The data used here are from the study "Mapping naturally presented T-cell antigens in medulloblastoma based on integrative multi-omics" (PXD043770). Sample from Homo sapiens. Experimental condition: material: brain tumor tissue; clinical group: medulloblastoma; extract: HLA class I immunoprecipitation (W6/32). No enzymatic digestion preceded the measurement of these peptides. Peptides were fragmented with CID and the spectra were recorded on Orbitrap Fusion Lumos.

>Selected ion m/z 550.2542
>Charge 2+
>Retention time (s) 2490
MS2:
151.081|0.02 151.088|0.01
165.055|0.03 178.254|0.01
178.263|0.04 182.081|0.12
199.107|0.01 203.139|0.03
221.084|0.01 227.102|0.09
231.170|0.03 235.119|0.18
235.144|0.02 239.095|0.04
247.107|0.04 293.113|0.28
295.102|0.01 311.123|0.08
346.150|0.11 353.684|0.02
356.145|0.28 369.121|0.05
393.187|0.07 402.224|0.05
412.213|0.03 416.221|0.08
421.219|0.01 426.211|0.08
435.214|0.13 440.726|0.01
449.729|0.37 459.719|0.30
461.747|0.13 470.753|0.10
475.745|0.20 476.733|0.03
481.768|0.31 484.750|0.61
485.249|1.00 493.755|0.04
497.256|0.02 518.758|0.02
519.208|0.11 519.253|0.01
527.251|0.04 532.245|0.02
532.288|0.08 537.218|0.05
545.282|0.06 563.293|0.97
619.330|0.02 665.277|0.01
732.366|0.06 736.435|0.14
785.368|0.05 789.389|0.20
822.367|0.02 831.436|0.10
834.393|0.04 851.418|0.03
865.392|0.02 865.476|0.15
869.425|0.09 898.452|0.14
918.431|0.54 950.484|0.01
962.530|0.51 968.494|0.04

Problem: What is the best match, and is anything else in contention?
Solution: {"HPSLQPEEY": "99%"}

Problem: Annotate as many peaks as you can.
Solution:
y1	182.081
y2	311.123
y4	537.218
y5	665.277
y7	865.392
b2	235.119
b5	563.293
b7	789.389
b8	918.431
b8++	459.719
y2-H2O	293.113
y4-H2O	519.208
b5-H2O	545.282
PEE internal	356.145
Likely co-fragmented peptide: HPERVSYVL, 2+, precursor 550.30. Ions: y2 231.170, b5 619.330, y6 736.435, y7 865.476, b7 869.425, y8 962.530, b8 968.494